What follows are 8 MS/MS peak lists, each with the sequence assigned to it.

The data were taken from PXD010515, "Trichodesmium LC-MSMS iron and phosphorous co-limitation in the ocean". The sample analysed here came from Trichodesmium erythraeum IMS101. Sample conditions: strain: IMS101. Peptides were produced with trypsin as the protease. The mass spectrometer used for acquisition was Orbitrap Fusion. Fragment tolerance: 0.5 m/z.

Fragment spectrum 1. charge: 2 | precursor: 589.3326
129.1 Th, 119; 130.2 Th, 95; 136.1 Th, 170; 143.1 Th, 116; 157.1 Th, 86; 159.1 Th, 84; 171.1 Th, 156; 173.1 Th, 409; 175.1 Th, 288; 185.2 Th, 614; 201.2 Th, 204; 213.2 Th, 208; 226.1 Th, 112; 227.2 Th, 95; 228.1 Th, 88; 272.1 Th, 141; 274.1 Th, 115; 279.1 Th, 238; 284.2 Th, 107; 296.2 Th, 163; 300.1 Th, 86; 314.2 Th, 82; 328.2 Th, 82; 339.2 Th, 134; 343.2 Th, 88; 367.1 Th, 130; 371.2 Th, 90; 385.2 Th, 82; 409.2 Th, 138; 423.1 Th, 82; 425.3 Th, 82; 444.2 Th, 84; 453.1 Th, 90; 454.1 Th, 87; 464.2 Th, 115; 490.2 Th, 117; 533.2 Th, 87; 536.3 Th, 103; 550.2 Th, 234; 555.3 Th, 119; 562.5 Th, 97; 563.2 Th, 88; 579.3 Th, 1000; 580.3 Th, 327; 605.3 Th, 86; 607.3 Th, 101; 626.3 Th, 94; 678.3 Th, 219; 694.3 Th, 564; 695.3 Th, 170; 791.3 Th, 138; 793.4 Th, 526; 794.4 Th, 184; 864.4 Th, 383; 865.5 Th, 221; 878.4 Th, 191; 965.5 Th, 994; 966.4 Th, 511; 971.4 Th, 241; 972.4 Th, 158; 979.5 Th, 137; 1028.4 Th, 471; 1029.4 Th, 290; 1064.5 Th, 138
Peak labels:
175.1: y1 +R
409.2: y3 +SF
579.3: y5 +GI
694.3: y6 +D
793.4: y7 +V
864.4: y8 +A
965.5: y9 +T
1064.5: y10 +V
213.2: b2 +LV
314.2: b3 +T
385.2: b4 +A
157.1: y1-H2O
296.2: b3-H2O
367.1: b4-H2O
185.2: a2
695.3: y6 M+1
794.4: y7 M+1
865.5: y8 M+1
966.4: y9 M+1
Possible peptides:
  LVTAVDGISFR - 99%

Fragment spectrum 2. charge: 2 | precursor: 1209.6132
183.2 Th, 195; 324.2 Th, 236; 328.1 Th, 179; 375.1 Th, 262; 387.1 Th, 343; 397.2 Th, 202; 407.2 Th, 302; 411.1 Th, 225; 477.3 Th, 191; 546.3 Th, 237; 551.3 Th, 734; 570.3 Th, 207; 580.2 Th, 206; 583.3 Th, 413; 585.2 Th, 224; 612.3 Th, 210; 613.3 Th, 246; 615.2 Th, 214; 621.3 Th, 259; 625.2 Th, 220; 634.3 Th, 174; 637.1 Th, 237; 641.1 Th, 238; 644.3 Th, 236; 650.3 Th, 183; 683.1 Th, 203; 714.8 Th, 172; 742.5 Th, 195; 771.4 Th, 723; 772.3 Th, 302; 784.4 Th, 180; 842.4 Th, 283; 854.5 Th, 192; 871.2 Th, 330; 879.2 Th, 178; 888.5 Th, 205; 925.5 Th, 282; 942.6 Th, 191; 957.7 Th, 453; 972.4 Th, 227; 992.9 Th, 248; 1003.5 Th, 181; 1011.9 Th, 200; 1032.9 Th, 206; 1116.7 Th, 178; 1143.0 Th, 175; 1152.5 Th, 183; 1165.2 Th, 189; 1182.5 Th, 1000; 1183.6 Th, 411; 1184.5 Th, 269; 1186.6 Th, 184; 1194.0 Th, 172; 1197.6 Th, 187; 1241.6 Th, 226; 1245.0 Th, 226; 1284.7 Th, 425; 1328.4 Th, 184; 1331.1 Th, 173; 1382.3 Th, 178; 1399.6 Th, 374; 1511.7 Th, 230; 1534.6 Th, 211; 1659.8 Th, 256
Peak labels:
375.1: y3 +AER
771.4: y7
1182.5: y11
1511.7: y14 +IDT
546.3: b5
1003.5: b9-NH3
772.3: y7 M+1
1183.6: y11 M+1
Possible peptides:
  FGMPILTFIDTPGAWPGIEAER - 90%

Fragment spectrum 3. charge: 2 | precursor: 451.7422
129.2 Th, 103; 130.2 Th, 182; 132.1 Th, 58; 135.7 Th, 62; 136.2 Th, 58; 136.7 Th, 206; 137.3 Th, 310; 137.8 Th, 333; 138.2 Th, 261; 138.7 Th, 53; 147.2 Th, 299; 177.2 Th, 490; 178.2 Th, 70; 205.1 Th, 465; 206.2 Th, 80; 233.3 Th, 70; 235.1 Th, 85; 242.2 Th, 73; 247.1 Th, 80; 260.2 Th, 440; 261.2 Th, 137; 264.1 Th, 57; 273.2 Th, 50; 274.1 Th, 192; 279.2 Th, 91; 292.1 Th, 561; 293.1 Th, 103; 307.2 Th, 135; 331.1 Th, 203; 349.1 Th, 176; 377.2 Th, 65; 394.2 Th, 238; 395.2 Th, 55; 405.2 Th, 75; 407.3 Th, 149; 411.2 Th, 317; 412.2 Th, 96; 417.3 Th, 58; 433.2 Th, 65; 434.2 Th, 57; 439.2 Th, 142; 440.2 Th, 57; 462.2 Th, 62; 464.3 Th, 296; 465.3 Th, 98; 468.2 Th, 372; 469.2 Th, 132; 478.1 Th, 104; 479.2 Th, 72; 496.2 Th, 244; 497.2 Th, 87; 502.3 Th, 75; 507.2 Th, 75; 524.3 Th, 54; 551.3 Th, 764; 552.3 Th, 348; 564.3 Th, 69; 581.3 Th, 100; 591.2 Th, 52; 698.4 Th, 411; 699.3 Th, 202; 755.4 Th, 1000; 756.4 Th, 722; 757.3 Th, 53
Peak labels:
147.2: y1 +K
260.2: y2 +I
407.3: y3 +F
464.3: y4 +G
551.3: y5 +S
698.4: y6 +F
755.4: y7 +G
205.1: b2 +FG
439.2: b4 +FS
496.2: b5 +G
242.2: y2-H2O
478.1: b5-H2O
177.2: a2
440.2: b4 M+1
465.3: y4 M+1
497.2: b5 M+1
552.3: y5 M+1
699.3: y6 M+1
Possible peptides:
  FGFSGFIK - 99%

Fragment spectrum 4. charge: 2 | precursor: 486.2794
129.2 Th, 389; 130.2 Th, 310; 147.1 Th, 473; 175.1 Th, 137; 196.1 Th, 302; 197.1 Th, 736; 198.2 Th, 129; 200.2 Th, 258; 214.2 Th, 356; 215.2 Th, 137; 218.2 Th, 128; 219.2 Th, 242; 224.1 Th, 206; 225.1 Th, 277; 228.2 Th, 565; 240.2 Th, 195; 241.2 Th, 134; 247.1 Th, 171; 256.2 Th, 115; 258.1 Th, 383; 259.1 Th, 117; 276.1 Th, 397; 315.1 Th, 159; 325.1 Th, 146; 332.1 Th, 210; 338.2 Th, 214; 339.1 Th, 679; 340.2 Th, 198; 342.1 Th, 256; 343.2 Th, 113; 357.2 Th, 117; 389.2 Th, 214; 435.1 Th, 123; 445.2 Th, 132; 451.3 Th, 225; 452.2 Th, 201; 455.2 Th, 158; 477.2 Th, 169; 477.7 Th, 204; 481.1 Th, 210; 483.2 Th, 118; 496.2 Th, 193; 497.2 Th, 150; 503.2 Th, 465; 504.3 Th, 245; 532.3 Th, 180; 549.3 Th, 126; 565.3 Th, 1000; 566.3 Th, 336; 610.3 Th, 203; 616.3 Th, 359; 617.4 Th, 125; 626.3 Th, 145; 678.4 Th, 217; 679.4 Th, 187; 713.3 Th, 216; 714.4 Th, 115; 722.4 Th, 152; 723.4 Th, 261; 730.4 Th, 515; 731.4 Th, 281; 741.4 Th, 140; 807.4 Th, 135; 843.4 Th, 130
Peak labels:
147.1: y1 +K
276.1: y2 +E
389.2: y3 +I
503.2: y4 +N
616.3: y5 +L
730.4: y6 +N
843.4: y7 +L
713.3: y6-NH3
224.1: b2-H2O
225.1: b2-NH3
338.2: b3-H2O
339.1: b3-NH3
451.3: b4-H2O
565.3: b5-H2O
678.4: b6-H2O
807.4: b7-H2O
214.2: a2
477.2: parent-H2O^2
566.3: b5-H2O M+1
617.4: y5 M+1
714.4: y6-NH3 M+1
731.4: y6 M+1
Possible peptides:
  QLNLNIEK - 99%

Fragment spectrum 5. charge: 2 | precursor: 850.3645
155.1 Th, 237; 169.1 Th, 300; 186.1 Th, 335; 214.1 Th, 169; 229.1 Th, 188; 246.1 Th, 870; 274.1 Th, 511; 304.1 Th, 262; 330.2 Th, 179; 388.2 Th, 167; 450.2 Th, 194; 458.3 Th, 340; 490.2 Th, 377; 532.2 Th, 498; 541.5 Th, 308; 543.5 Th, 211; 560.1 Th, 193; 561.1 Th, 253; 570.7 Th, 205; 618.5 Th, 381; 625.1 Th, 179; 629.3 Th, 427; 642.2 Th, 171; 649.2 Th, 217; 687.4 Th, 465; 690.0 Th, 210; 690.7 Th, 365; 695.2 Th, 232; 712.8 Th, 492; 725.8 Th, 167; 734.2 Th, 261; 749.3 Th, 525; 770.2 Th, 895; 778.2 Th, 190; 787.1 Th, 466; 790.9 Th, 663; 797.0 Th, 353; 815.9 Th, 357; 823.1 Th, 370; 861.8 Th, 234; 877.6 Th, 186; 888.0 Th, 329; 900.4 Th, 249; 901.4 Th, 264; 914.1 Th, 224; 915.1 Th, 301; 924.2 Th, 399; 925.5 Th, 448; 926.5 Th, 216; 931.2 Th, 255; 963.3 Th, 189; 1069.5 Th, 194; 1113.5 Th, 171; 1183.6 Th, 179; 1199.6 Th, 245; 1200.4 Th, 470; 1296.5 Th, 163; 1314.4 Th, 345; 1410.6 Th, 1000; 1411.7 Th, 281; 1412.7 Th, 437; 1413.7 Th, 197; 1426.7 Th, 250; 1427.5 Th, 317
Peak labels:
304.1: y2 +ER
490.2: y4 +GE
734.2: y6 +ED
1199.6: y10
1426.7: y12 +LN
274.1: b2 +C[Carbamidomethyl]L
1296.5: y11-NH3
246.1: a2
Possible peptides:
  C[Carbamidomethyl]LLNSTNYEDGEER - 90%

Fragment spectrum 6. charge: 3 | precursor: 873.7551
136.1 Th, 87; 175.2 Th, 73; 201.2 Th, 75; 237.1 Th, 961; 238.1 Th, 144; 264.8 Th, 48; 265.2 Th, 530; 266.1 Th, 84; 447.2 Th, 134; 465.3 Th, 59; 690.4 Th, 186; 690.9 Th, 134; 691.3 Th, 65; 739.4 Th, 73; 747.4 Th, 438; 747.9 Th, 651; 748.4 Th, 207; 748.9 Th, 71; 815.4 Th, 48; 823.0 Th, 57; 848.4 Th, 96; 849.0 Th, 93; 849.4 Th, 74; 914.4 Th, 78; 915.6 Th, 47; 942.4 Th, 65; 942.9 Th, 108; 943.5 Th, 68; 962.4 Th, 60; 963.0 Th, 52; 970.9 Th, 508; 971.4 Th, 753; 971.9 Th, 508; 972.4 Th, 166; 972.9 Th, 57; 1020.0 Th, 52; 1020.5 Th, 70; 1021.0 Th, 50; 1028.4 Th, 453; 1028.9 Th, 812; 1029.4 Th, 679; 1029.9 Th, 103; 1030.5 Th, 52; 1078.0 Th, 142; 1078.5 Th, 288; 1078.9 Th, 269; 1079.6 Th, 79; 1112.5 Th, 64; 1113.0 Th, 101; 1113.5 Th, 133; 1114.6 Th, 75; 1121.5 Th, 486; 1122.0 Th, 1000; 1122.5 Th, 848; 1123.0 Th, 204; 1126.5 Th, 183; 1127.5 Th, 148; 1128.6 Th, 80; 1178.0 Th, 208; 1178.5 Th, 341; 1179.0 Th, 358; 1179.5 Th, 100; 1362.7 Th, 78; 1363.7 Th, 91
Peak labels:
175.2: y1 +R
815.4: y6
1029.4: y8 +IT
690.4: y11^2 +PRP
848.4: y14^2 +SDN
914.4: y15^2 +M
942.9: y16^2 +G
971.4: y17^2 +G
1028.9: y18^2 +D
1078.5: y19^2 +V
1122.0: y20^2 +S
1178.5: y21^2 +I
265.2: b2 +TY
465.3: b4 +IS
1362.7: y11-NH3
1112.5: y20-H2O^2
447.2: b4-H2O
237.1: a2
747.4: y12^2 or b14^2
1126.5: y9 or b11
136.1: immonium Y
Possible peptides:
  TYISVDGGMSDNPRPITYQSVYR - 99%

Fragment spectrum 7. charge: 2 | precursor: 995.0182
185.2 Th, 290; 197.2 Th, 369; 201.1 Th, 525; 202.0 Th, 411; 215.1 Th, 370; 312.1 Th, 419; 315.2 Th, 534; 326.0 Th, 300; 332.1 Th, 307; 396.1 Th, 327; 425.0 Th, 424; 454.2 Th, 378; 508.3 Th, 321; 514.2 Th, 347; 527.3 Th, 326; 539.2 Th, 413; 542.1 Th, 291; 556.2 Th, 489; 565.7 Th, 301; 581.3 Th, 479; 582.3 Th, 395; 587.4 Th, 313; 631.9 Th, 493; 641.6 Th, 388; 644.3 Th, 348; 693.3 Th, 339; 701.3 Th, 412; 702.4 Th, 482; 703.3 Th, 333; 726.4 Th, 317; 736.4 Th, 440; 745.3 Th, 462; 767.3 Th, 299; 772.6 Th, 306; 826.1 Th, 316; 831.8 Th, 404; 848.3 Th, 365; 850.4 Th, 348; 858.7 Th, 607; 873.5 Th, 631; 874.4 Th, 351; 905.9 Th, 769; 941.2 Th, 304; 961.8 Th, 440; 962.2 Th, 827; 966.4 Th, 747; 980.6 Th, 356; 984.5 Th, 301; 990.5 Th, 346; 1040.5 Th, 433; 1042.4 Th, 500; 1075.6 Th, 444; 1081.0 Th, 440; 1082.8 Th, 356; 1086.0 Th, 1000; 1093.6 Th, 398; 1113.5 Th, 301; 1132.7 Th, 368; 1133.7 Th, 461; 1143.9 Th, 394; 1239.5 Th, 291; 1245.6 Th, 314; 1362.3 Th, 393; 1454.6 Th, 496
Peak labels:
736.4: y6
850.4: y7 +N
1075.6: y9 +PQ
1132.7: y10 +G
556.2: b5
312.1: b3-NH3
Possible peptides:
  QLSNIATEGPQNAYEIIK - 90%

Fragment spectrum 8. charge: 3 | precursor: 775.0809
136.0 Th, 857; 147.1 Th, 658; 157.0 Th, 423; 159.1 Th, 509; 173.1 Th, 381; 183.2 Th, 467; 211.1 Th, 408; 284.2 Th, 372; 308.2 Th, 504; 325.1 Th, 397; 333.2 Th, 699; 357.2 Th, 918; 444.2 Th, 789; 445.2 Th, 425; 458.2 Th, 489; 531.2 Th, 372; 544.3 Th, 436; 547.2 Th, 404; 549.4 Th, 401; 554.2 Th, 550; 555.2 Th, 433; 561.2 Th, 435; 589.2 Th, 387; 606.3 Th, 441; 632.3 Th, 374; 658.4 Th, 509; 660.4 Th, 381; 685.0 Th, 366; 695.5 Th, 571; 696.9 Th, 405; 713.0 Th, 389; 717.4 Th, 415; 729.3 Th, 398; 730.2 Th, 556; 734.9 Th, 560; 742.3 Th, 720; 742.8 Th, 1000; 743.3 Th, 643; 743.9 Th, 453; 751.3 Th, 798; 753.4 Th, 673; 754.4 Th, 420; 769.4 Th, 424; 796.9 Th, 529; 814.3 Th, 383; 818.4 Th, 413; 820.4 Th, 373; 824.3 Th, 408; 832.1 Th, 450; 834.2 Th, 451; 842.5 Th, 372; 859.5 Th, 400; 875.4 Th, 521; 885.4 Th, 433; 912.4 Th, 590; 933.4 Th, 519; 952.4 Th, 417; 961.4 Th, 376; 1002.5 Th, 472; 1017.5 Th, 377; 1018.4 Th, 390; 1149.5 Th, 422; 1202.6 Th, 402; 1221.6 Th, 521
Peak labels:
147.1: y1 +K
357.2: y3 +PI
458.2: y4 +T
658.4: y6 +SL
1002.5: y9 +TQD
1149.5: y10 +F
660.4: y12^2 +VA
444.2: b4
751.3: b7 +PPL
933.4: b18^2
Possible peptides:
  NSNQPPLPVGVAFTQDSLTPIK - 90%